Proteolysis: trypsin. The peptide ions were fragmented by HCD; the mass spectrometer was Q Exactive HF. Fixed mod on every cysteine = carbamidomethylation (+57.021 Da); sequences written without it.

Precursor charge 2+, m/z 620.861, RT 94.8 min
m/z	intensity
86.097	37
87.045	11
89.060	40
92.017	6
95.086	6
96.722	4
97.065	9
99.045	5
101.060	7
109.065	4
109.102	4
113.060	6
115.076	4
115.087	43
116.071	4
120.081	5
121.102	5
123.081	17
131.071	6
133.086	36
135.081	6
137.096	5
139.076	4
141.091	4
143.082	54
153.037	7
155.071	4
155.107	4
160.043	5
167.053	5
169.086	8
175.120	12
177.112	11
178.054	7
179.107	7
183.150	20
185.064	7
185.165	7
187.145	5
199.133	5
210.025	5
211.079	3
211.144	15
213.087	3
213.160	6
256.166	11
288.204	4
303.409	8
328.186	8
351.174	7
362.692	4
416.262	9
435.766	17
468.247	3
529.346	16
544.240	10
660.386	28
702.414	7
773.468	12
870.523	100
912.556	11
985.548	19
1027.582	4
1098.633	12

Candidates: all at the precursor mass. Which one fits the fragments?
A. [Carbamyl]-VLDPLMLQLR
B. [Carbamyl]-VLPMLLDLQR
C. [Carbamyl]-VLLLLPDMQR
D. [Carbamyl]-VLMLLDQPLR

The answer is A. b and y ions matched to peaks: 13 for A, 6 for B, 5 for C and 6 for D.

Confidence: 90%
Peaks accounted for: 86.097 is Imm-L/I | 115.087 is a1+ | 143.082 is b1+ | 175.120 is y1+ | 183.150 is internal PL-CO | 211.144 is internal PL | 213.087 is internal DP | 256.166 is b2+ | 288.204 is y2+ | 416.262 is y3+ | 435.766 is y7++ | 468.247 is b4+ | 529.346 is y4+ | 660.386 is y5+ | 773.468 is y6+ | 870.523 is y7+ | 985.548 is y8+ | 1098.633 is y9+